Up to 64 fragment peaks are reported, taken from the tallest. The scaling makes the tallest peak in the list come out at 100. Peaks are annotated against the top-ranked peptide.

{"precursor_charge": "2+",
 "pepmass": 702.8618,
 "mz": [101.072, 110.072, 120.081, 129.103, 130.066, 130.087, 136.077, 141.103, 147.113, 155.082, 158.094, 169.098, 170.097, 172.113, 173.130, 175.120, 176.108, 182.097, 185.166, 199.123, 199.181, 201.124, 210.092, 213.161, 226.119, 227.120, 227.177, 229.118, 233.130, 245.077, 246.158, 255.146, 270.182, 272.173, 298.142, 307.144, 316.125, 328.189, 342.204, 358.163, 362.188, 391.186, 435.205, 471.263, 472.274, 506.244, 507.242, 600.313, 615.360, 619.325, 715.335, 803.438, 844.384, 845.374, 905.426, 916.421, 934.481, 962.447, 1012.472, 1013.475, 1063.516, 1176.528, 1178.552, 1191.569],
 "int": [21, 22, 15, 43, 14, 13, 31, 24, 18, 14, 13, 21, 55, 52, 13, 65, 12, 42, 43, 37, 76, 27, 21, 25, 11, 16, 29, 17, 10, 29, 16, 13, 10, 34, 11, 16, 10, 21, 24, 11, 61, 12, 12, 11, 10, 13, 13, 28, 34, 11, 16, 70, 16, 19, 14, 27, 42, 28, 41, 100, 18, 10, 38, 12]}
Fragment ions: 175.120 y1+ +R | 615.360 y6+ | 803.438 y8+ +TS | 934.481 y9+ +M | 1063.516 y10+ +E | 1178.552 y11+ +D | 227.177 b2+ +LL | 342.204 b3+ +D | 158.094 y1-NH3+ | 199.181 a2+ | 358.163 int. LDE | 101.072 immonium Q
Sequence: LLDEMTSGGQVVR [99%]
Molecular formula: C58H101N17O21S; Theoretical neutral mass: 1403.7079 Da; Explained intensity: 27%; Measured neutral mass: 1403.709 Da; Residues the ladder does not order: T6-S7, G8-V12

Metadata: Organism(s): Neurospora crassa. Conditions of this sample: strain: FGSC 2489; genotype: wild type; medium: Vogel's salts, pre-grown on 2% sucrose; treatment: cellobiose; dose: 0.5%; time: 2 minute. For digestion, trypsin was used. The measurements were made on Q Exactive.